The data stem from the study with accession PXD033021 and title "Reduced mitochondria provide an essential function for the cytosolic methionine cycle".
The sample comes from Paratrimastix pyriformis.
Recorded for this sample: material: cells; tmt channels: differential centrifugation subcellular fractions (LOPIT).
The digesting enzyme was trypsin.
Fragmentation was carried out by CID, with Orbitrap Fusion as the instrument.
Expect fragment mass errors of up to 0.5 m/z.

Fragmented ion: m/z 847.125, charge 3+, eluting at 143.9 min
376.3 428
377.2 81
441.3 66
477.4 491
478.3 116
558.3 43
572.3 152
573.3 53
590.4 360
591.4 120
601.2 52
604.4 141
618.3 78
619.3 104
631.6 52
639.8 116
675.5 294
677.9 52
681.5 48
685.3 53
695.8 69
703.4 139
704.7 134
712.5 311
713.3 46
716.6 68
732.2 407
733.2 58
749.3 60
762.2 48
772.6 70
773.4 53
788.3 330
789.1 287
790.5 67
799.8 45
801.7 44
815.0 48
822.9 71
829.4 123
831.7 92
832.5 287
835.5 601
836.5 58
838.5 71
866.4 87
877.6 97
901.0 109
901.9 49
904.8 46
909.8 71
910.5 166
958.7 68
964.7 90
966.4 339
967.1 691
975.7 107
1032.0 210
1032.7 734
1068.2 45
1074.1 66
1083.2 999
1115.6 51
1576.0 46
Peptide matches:
1. [+229.1629]-QMEMGDSQAAALISSSLLTK[+229.1629] | 0.99
Modified residues: a TMT 6/10/11-plex tag on the N-terminus and a TMT 6/10/11-plex tag on K20; Intensity explained: 42%; Taxon: Paratrimastix pyriformis; Residues the ladder does not order: Q1-E3, G5-A9
Ions assigned:
376.3 428 y1
377.2 81 y1 iso1
441.3 66 unassigned
477.4 491 y2
478.3 116 y2 iso1
558.3 43 unassigned
572.3 152 y3-H2O
573.3 53 unassigned
590.4 360 y3
591.4 120 y3 iso1
601.2 52 unassigned
604.4 141 b9(2+)
618.3 78 b3
619.3 104 unassigned
631.6 52 y10(2+)
639.8 116 b10(2+)
675.5 294 b11(2+)
677.9 52 unassigned
681.5 48 unassigned
685.3 53 unassigned
695.8 69 unassigned
703.4 139 y4
704.7 134 unassigned
712.5 311 unassigned
713.3 46 unassigned
716.6 68 unassigned
732.2 407 b12(2+)
733.2 58 unassigned
749.3 60 b4
762.2 48 unassigned
772.6 70 y5-H2O
773.4 53 unassigned
788.3 330 b13(2+)
789.1 287 unassigned
790.5 67 y5
799.8 45 unassigned
801.7 44 unassigned
815.0 48 unassigned
822.9 71 unassigned
829.4 123 unassigned
831.7 92 unassigned
832.5 287 unassigned
835.5 601 unassigned
836.5 58 unassigned
838.5 71 unassigned
866.4 87 b15-H2O(2+)
877.6 97 y6
901.0 109 unassigned
901.9 49 unassigned
904.8 46 unassigned
909.8 71 unassigned
910.5 166 unassigned
958.7 68 unassigned
964.7 90 y7
966.4 339 b17-H2O(2+)
967.1 691 unassigned
975.7 107 b17(2+)
1032.0 210 b18(2+)
1032.7 734 unassigned
1068.2 45 unassigned
1074.1 66 unassigned
1083.2 999 unassigned
1115.6 51 unassigned
1576.0 46 b13